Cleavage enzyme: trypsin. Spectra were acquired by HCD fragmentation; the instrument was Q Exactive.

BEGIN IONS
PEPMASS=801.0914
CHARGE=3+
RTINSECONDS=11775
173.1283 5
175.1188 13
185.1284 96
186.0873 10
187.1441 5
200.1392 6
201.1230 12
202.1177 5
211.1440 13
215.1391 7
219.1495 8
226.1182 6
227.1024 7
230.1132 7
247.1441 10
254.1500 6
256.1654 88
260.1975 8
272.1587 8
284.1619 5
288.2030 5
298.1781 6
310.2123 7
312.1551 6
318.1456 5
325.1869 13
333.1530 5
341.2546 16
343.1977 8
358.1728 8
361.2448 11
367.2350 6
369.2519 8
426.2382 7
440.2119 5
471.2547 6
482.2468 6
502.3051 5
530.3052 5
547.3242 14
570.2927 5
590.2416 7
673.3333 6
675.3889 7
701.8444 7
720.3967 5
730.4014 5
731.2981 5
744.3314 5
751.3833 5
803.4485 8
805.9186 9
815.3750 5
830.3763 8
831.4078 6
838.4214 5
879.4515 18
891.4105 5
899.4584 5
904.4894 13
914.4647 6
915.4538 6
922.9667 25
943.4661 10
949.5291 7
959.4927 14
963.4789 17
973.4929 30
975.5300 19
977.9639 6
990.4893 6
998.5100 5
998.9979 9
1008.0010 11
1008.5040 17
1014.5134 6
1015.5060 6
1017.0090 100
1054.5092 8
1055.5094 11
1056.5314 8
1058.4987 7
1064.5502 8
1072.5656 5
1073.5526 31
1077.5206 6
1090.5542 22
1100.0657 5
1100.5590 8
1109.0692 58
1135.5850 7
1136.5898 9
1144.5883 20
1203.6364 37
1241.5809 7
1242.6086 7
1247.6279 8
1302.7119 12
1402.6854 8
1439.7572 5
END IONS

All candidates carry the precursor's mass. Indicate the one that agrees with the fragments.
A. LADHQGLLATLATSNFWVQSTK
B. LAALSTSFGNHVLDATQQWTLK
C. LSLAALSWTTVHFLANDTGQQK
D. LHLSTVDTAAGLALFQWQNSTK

B
Matches (b and y ions) = 3 for A, 22 for B, 4 for C and 1 for D.

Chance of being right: 99%
Fragment annotation: 173.1283 is internal-LS-28, 185.1284 is b2, 187.1441 is internal-TL-28, 201.1230 is internal-LS, 202.1177 is internal-TQ-28, 215.1391 is internal-TL, 230.1132 is internal-TQ, 254.1500 is internal-ALS-18, 256.1654 is b3, 260.1975 is y2, 272.1587 is internal-ALS, 341.2546 is a4, 343.1977 is internal-AALS, 358.1728 is internal-TQQ, 361.2448 is y3, 369.2519 is b4, 547.3242 is y4, 675.3889 is y5, 803.4485 is y6, 805.9186 is y14(2+), 879.4515 is y15(2+), 904.4894 is y7, 914.4647 is y16-17(2+), 922.9667 is y16(2+), 973.4929 is y17(2+), 975.5300 is y8, 1008.0010 is y18-18(2+), 1008.5040 is y18-17(2+), 1017.0090 is y18(2+), 1064.5502 is y19-18(2+), 1073.5526 is y19(2+), 1090.5542 is y9, 1100.0657 is y20-18(2+), 1100.5590 is y20-17(2+), 1109.0692 is y20(2+), 1135.5850 is y21-18(2+), 1144.5883 is y21(2+), 1203.6364 is y10, 1302.7119 is y11, 1439.7572 is y12